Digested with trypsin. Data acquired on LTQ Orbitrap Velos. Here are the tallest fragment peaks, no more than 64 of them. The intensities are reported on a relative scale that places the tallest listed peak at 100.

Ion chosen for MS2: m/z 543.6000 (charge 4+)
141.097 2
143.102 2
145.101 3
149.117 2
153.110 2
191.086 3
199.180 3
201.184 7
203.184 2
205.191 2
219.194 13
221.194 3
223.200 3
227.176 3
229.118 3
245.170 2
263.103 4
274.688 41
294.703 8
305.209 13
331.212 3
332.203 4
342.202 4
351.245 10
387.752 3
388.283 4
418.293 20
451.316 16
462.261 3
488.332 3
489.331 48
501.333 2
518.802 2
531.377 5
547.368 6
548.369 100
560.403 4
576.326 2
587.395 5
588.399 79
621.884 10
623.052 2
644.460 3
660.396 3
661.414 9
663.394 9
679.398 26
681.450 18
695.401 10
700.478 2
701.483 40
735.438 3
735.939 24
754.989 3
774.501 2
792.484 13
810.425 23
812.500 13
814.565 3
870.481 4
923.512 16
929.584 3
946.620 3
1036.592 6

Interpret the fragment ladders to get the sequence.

The precursor's neutral mass is 2170.371 Da, given m/z 543.6000 and charge 4+.

y series, read from the C-terminus, beginning at water plus a proton (19.018):
y1 451.316: +432.298 = K(+304.21)
y2 548.369: +97.053 = P
y3 663.394: +115.025 = D
MH+ exceeds the last y ion by 1507.98, corresponding to residues not identified by this step

Series: b; read from: N-terminus; start: a proton (1.007):
b1 418.293: +417.286 = L/I with the terminal +304.21
b2 489.331: +71.038 = A
b3 588.399: +99.068 = V
b4 701.483: +113.084 = L/I
b5 814.565: +113.082 = L/I

The complement of y 663.394 lies 694.43 from b 814.565: residues not identified by this step

Combined: [iTRAQ8plex]-LAVLL<694.43>DPK[iTRAQ8plex]. These steps give only the mass of each gap. Any L could be I.

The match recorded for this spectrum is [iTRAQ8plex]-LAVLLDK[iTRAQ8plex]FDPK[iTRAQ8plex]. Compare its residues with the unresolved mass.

694.43 Da is DK[iTRAQ8plex]F, whose residues add up to 694.396.
Peptide mass: 2170.349 Da (calculated).

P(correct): 90%
Labelled peaks: 199.18 is internal LL-CO, 227.18 is internal LL, 229.12 is internal LD, 263.10 is internal FD, 274.69 is y2++, 305.21 is cleaved tag, 332.20 is y3++, 342.20 is internal LLD, 418.29 is b1+, 451.32 is y1+, 489.33 is b2+, 548.37 is y2+, 560.40 is a3+, 588.40 is b3+, 621.88 is y5++, 661.41 is internal LDK[iTRAQ8plex], 663.39 is y3+, 679.40 is y6++, 681.45 is b7++, 695.40 is internal DK[iTRAQ8plex]F, 701.48 is b4+, 735.94 is y7++, 754.99 is b8++, 774.50 is internal LLDK[iTRAQ8plex], 792.48 is y8++, 810.43 is internal DK[iTRAQ8plex]FD, 812.50 is b9++, 814.57 is b5+